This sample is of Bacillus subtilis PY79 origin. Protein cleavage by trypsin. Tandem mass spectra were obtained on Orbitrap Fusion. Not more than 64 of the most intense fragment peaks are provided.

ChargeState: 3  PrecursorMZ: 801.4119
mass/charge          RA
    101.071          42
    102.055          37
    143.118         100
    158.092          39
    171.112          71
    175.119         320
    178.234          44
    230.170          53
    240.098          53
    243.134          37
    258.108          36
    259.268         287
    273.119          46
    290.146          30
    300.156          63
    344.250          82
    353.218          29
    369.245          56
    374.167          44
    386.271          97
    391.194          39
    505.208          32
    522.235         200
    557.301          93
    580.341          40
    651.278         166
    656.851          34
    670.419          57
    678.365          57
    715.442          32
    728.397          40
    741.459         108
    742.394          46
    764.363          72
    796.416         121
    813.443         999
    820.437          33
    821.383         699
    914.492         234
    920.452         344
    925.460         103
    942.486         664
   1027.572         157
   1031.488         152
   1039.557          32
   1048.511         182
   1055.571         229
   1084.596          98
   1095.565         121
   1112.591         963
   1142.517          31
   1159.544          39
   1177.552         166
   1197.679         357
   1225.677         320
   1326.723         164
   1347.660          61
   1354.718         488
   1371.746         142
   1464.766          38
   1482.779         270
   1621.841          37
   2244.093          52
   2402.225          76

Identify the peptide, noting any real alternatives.
[TMT6plex]-RPNTDELGLEQVGIEMTDR, probability 0.99

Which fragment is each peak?
175.119 [y1]; 290.146 [y2]; 391.194 [y3]; 522.235 [y4]; 651.278 [y5]; 764.363 [y6]; 821.383 [y7]; 920.452 [y8]; 1048.511 [y9]; 1177.552 [y10]; 1347.660 [y12]; 386.271 [b1]; 813.443 [b5]; 942.486 [b6]; 1055.571 [b7]; 1112.591 [b8]; 1225.677 [b9]; 1354.718 [b10]; 1482.779 [b11]; 158.092 [y1-NH3]; 273.119 [y2-NH3]; 374.167 [y3-NH3]; 505.208 [y4-NH3]; 1031.488 [y9-NH3]; 1159.544 [y10-H2O]; 580.341 [b3-NH3]; 796.416 [b5-NH3]; 925.460 [b6-NH3]; 1095.565 [b8-NH3]; 1464.766 [b11-H2O]; 1621.841 [b13-NH3]; 914.492 [a6]; 1027.572 [a7]; 1084.596 [a8]; 1197.679 [a9]; 1326.723 [a10]; 2402.225 [parent]; 143.118 [internal-LG-CO]; 171.112 [internal-LG]; 240.098 [internal-EQ-H2O]; 243.134 [internal-EL]; 258.108 [internal-EQ]; 300.156 [internal-ELG]; 101.071 [immonium Q]; 102.055 [immonium E]; 230.170 [intact tag]